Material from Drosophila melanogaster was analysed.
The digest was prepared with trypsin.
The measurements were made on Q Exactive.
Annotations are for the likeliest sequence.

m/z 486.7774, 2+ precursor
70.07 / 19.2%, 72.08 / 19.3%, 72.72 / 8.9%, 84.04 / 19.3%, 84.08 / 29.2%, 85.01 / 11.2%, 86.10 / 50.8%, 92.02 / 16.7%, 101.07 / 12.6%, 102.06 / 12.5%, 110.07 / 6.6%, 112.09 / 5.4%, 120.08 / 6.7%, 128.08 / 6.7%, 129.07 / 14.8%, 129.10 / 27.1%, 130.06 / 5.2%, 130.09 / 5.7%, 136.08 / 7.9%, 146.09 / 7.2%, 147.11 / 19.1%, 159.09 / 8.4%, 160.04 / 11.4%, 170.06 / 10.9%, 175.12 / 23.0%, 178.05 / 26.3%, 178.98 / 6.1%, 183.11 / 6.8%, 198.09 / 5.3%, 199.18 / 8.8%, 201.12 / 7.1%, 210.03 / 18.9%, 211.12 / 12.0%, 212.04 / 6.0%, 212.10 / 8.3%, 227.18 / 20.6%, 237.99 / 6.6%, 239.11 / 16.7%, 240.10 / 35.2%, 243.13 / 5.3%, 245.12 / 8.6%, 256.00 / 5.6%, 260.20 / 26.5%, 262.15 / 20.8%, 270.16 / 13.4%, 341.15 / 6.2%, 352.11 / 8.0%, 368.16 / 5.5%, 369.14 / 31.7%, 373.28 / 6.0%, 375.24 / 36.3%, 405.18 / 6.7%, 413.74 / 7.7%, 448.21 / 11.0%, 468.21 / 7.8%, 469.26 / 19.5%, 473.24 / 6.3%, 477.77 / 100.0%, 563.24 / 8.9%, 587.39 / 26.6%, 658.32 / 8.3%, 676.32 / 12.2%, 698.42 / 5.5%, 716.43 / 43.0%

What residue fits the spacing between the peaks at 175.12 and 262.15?
A difference of 87.03 is observed; it matches serine (S), residue mass 87.03.

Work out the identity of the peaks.
72.08 imm. V
84.04 imm. E-H2O
86.10 imm. L/I
101.07 a(1)
102.06 imm. E
112.09 imm. R-NH3
175.12 y(1)
183.11 int LS-H2O
199.18 int LL-CO
201.12 int LS
227.18 int LL
239.11 b(2)-H2O
240.10 b(2)-NH3
245.12 y(2)-NH3
262.15 y(2)
368.16 b(3)-H2O
369.14 b(3)-NH3
375.24 y(3)
413.74 y(7)-H2O²⁺
468.21 b(4)-NH3
477.77 parent-H2O²⁺
587.39 y(5)
698.42 y(6)-H2O
716.43 y(6)

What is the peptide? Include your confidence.
QQEVLLSR
Assignment confidence: almost certain

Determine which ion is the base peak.
The peak at m/z 477.77 comes from parent-H2O²⁺, that is, the whole peptide after loss of water.

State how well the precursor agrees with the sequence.
By calculation the m/z is 486.7773, which means an error of +0.3 ppm.

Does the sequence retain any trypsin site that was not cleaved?
It has none.

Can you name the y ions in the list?
y1, y2, y3, y5 and y6.